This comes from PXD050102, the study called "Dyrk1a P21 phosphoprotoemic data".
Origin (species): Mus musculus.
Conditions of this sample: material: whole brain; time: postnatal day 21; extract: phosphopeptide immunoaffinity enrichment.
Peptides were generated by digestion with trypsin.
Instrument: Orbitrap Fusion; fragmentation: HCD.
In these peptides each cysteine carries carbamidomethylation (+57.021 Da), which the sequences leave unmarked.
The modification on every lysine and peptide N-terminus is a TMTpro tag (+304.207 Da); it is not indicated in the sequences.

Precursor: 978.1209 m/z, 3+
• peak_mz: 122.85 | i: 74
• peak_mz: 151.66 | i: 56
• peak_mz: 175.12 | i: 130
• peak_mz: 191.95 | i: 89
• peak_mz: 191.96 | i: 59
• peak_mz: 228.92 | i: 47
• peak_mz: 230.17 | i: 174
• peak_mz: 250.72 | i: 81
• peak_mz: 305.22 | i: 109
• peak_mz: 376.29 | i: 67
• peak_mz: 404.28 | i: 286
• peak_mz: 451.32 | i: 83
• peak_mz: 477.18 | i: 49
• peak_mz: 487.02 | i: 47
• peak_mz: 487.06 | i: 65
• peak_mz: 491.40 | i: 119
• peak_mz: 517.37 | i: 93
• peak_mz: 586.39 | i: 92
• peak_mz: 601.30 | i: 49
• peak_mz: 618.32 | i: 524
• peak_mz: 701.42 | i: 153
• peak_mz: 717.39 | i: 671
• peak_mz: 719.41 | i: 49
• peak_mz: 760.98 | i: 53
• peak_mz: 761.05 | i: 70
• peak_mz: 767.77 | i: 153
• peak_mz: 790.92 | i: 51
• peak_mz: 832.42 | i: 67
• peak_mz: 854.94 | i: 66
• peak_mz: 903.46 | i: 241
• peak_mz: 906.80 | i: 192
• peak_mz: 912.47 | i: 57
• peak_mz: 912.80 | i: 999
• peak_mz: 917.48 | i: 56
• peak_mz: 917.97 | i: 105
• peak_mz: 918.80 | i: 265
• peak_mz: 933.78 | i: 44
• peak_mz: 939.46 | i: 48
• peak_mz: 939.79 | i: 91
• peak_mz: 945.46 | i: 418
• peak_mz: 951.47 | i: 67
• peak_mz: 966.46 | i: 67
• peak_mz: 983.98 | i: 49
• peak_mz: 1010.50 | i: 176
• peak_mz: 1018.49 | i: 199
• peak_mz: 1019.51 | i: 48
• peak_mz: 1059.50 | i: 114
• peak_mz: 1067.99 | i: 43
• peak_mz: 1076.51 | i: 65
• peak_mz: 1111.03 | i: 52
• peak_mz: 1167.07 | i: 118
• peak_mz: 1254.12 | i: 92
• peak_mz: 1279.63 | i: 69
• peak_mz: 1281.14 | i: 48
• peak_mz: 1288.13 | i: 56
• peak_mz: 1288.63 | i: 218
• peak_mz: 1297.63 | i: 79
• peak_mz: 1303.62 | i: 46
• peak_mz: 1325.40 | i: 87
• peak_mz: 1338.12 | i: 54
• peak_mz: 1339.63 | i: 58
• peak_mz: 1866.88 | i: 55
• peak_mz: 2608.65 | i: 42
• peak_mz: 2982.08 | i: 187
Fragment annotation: {"y1": 175.12, "intact tag": 305.22, "a1": 376.29, "b1": 404.28, "b2": 517.37, "b3-H3PO4": 586.39, "y6-NH3": 601.30, "y6": 618.32, "b4-H3PO4": 701.42, "y7": 717.39, "y8": 832.42, "y13(2+)": 854.94, "y9": 903.46, "precursor-H3PO4(3+)": 945.46, "b11-H3PO4(2+)": 966.46, "y15(2+)": 983.98, "y10": 1018.49, "b13-H3PO4(2+)": 1059.50}
Best match: VLS[+79.9663]DS[+79.9663]EEEEKDADVPGTSTR
Estimated confidence: very high, 99%
Mods: phosphorylation on S3 and phosphorylation on S5 | Molecular formula: C103[13C]14H194N26[15N]4O52P2 | Intensity explained: 41% | Bond coverage: 10 of 19 | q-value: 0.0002 | Source protein: PH-interacting protein (Phip, Q8VDD9) | Location: 1279-1298 | Neutral mass: 2931.341 Da